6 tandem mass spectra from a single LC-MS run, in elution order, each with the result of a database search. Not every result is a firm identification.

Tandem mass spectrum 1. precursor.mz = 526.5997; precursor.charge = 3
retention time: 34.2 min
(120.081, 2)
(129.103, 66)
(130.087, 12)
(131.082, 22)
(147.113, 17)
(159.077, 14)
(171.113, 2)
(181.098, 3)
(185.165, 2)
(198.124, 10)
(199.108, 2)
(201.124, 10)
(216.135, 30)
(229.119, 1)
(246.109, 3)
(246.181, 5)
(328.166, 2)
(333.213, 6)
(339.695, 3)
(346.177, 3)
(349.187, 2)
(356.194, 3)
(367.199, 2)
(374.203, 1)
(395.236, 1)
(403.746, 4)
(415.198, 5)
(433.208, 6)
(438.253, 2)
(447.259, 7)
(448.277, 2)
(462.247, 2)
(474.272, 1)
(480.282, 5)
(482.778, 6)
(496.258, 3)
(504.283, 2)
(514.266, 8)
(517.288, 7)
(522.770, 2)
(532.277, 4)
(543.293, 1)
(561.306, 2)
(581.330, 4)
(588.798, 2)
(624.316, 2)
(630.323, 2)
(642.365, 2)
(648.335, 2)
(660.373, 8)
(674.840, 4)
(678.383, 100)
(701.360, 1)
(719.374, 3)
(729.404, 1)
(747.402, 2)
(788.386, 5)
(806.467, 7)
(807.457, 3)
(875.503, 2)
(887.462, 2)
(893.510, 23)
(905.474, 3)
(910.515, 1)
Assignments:
y1 +K	147.113
y4 +LST	448.277
y10 2+	588.798
y11 2+ +A	624.316
y12 2+ +T	674.840
b2 +DL	229.119
y1-H2O	129.103
y1-NH3	130.087
y9-NH3 2+	522.770
a2	201.124
Putative IDs:
1) DLTADQNNKELSTK with an M+1 precursor | probable, 85%

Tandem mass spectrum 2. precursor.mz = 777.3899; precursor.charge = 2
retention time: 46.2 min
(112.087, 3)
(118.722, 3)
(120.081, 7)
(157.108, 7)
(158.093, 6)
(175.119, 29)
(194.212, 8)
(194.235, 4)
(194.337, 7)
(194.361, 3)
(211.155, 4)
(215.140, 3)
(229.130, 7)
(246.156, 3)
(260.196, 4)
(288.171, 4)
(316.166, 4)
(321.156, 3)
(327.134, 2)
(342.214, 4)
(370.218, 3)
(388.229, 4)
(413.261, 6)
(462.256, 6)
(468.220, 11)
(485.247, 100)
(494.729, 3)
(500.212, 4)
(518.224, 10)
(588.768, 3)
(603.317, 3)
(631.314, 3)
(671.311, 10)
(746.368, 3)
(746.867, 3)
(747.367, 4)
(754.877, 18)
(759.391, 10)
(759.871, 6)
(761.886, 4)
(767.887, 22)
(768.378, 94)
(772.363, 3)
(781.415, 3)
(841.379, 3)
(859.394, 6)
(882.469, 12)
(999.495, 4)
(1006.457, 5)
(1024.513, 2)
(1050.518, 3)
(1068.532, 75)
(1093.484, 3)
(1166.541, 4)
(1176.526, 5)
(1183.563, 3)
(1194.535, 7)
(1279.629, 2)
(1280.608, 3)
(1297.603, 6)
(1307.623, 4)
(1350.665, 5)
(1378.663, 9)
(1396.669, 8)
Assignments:
y1 +R	175.119
y2 +A	246.156
y7	781.415
y8 +T	882.469
y10 +GE	1068.532
y11 +D	1183.563
y12 +N	1297.603
y13 +V	1396.669
b3 +RVN	370.218
b4 +D	485.247
b6 +GE	671.311
b7 +T	772.363
b8 +S	859.394
b9 +F	1006.457
b10 +S	1093.484
b11 +T	1194.535
b12 +L	1307.623
b13 +A	1378.663
y1-H2O	157.108
y1-NH3	158.093
y2-NH3	229.130
y3-NH3	342.214
y10-H2O	1050.518
y11-NH3	1166.541
b4-NH3	468.220
b8-H2O	841.379
b9-H2O 2+	494.729
b11-H2O	1176.526
b11-H2O 2+	588.768
a12	1279.629
a13	1350.665
precursor-H2O 2+	767.887
precursor-NH3 2+	768.378
int TL	215.140
immonium R-NH3	112.087
immonium F	120.081
Putative IDs:
1) RVNDGETSFSTLAR with an M+1 precursor | confident, 99%

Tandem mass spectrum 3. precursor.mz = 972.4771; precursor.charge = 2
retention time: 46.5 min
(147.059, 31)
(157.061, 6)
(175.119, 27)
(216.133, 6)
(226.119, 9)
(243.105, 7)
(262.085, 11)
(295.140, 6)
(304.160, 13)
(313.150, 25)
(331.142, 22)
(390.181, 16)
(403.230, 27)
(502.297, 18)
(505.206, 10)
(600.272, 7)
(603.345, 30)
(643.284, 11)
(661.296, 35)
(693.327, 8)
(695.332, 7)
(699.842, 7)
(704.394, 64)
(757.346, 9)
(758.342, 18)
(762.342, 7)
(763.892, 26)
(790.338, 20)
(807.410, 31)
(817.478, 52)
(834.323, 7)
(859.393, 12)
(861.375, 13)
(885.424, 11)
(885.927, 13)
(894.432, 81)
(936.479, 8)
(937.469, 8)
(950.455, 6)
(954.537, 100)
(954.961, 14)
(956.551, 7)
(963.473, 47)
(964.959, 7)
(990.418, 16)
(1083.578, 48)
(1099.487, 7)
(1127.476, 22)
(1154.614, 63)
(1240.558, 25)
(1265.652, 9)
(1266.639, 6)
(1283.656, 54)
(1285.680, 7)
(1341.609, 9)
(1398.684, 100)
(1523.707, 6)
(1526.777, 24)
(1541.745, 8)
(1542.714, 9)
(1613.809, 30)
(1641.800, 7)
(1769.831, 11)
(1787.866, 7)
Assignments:
y1 +R	175.119
y2 +E	304.160
y3 +V	403.230
y4 +V	502.297
y5 +T	603.345
y6 +T	704.394
y7 +L	817.478
y8 +H	954.537
y9 +E	1083.578
y10 +A	1154.614
y11 +E	1283.656
y12 +D	1398.684
y12 2+	699.842
y13 +K	1526.777
y13 2+	763.892
y14 +S	1613.809
y14 2+	807.410
y15 +C(+71.04)	1787.866
y15 2+	894.432
b3 +GVC(+71.04)	331.142
b6 +SKD	661.296
b7 +E	790.338
b8 +A	861.375
b9 +E	990.418
b10 +H	1127.476
b11 +L	1240.558
b12 +T	1341.609
b16	1769.831
b16 2+	885.424
y11-H2O	1265.652
y11-NH3	1266.639
b6-H2O	643.284
b14-H2O	1523.707
a7	762.342
a10	1099.487
precursor-H2O 2+	963.473
int SK	216.133
int C(+71.04)S	262.085
int C(+71.04)SK	390.181
int C(+71.04)SKD	505.206
b16 2+ 13C	885.927
Putative IDs:
1) GVC(+71.04)SKDEAEHLTTVVER | probable, 90%

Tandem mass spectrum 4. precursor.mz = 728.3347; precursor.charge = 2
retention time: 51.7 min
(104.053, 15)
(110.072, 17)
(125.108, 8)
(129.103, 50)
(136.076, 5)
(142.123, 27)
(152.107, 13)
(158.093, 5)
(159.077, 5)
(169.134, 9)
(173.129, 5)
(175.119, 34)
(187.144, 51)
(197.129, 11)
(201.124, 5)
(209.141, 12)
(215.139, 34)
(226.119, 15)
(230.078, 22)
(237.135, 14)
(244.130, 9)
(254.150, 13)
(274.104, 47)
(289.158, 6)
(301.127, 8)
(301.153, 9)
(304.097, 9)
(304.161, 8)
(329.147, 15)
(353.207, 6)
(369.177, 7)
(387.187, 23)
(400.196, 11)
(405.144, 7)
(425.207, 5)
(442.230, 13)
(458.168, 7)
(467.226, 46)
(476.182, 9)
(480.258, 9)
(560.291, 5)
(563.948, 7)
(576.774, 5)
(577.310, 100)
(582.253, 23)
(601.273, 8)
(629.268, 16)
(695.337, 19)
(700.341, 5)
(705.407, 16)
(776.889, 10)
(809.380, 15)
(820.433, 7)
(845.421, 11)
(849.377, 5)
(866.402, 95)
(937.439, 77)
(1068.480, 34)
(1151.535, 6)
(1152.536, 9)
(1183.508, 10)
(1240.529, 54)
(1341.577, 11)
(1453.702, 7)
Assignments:
y1 +R	175.119
y2 +E	304.161
y3 +Y	467.226
y4 +D	582.253
y5 +L	695.337
y6 +N	809.380
y7 +G	866.402
y8 +A	937.439
y9 +M	1068.480
y10 +D	1183.508
y11 +G	1240.529
y12 +T	1341.577
b2 +LT	215.139
b4 +GD	387.187
y1-NH3	158.093
y7-NH3	849.377
b2-H2O	197.129
b3-H2O	254.150
b4-H2O	369.177
a2	187.144
int TG	159.077
int TGD	274.104
int GDM	304.097
int TGDM	405.144
immonium M	104.053
immonium Y	136.076
Putative IDs:
1) LTGDMAGNLDYER with an M+1 precursor | confident, 99%

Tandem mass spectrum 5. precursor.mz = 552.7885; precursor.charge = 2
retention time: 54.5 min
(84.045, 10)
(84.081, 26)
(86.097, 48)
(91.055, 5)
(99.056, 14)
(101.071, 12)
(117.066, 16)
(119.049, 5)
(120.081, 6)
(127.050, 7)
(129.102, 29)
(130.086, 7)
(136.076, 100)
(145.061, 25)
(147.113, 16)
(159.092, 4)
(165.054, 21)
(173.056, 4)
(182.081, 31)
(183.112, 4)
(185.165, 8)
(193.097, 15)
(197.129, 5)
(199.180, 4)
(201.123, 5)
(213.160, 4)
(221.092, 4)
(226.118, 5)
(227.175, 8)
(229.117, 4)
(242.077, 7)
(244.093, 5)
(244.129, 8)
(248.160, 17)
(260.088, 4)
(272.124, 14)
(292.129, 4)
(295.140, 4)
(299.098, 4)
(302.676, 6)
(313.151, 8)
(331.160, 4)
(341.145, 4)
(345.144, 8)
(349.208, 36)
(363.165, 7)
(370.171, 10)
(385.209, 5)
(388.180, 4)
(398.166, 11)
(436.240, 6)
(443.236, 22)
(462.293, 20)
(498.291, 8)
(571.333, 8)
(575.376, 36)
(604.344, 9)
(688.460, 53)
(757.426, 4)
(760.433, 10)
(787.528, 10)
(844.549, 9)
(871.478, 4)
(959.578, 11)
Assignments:
y1 +Y	182.081
y2 +Y	345.144
b5	604.344
b5 2+	302.676
b7 +VG	760.433
int AYQ	363.165
immonium Q-NH3	84.045
immonium K-NH3	84.081
immonium L/I	86.097
immonium Q	101.071
immonium Y	136.076
Putative IDs:
1) KIAYQVGYY | possible, 40%

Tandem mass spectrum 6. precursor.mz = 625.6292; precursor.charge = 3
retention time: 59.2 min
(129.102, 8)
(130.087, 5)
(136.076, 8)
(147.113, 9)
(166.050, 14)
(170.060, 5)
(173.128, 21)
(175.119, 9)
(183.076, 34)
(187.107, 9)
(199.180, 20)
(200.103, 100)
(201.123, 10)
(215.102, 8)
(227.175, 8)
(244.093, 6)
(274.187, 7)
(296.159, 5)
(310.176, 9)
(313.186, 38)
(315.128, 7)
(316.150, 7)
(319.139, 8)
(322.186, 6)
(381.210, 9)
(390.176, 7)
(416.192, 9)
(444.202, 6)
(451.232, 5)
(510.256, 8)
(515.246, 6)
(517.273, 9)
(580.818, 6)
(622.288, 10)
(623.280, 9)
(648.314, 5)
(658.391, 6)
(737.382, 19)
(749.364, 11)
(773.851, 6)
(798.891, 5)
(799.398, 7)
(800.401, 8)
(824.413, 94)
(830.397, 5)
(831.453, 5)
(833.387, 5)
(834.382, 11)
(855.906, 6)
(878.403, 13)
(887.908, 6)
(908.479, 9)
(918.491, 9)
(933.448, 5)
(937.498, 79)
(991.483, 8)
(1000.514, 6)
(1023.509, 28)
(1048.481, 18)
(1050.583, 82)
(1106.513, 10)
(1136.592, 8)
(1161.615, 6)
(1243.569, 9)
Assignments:
y1 +R	175.119
y2 +V	274.187
y4 +NE	517.273
y5 +M	648.314
y6 +T	749.364
y7 +E	878.403
y8 +I	991.483
y9 +D	1106.513
y10 +H	1243.569
y10 2+	622.288
y13 2+ +M(+15.99)GV	773.851
y14 2+ +L	830.397
y15 2+ +D	887.908
b2 +VD	215.102
y5-NH3 2+	316.150
y15-CH4SO 2+	855.906
b3-H2O	310.176
a2	187.107
Putative IDs:
1) VDLM(+15.99)GVHDIETMNEVR with an M+1 precursor | probable, 90%

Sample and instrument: Taxonomy: Segatella baroniae B14. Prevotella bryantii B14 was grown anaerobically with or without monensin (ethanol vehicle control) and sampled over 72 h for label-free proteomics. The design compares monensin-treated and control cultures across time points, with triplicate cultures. The sample: strain: B14; material: cells; medium: M2-B. Proteins were digested with trypsin. Fragmentation: HCD; instrument: Q Exactive HF.